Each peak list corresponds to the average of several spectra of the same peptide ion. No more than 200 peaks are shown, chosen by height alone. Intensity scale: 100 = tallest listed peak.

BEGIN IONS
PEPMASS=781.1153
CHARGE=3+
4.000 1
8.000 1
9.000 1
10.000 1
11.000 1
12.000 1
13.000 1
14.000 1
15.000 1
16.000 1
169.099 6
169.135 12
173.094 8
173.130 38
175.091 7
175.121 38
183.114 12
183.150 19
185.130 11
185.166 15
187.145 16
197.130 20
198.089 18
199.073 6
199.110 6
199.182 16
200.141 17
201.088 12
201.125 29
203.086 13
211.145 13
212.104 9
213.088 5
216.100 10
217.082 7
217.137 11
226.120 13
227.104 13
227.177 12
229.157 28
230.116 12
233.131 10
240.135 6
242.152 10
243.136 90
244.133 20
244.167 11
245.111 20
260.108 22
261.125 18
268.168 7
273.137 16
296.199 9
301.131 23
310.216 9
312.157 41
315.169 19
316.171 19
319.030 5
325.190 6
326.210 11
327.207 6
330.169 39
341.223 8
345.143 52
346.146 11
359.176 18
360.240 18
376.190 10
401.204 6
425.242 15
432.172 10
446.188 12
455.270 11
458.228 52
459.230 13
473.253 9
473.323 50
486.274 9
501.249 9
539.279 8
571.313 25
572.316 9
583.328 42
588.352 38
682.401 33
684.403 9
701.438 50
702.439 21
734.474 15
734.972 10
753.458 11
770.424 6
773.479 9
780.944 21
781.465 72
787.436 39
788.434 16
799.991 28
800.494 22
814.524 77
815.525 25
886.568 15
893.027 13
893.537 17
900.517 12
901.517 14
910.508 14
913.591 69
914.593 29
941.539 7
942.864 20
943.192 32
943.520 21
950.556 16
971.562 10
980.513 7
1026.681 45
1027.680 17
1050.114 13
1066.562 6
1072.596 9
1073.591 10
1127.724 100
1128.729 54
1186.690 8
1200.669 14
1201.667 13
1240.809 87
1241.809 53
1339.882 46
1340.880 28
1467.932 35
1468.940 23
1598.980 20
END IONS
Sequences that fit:
- LESLNWMQVITLVLLDLGKR | 0.99
Mods: none
Calculated mass: 2340.3239 Da
Order not fixed by the main ion series: L1-E2, L4-N5, G18-K19
Peak identities: internal SL-28 173.130, y1 175.121, internal SL-18 183.114, internal ES-18 199.073, internal LL-28 199.182, internal SL 201.125, internal ES 217.082, internal LL 227.177, b2 243.136, internal MQ 260.108, internal NW-28 273.137, internal NW 301.131, b3-18 312.157, internal SLN 315.169, b3 330.169, internal QVI 341.223, internal MQV 359.176, y3 360.240, b4-18 425.242, internal NWM 432.172, internal WMQ 446.188, y4 473.323, internal SLNW 501.249, y5 588.352, y6-17 684.403, y6 701.438, y6 13C 702.439, y13(2+) 734.474, y13(2+) 13C 734.972, y14(2+) 799.991, y14(2+) 13C 800.494, y7 814.524, y7 13C 815.525, y15(2+) 893.027, y15(2+) 13C 893.537, y8 913.591, y8 13C 914.593, y16-17(2+) 941.539, y9 1026.681, y9 13C 1027.680, y18(2+) 1050.114, y10 1127.724, y10 13C 1128.729, y11 1240.809, y11 13C 1241.809, y12 1339.882, y12 13C 1340.880, y13 1467.932, y13 13C 1468.940, y14 1598.980

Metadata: Source organism: Escherichia coli. For these spectra the fragmentation method was HCD.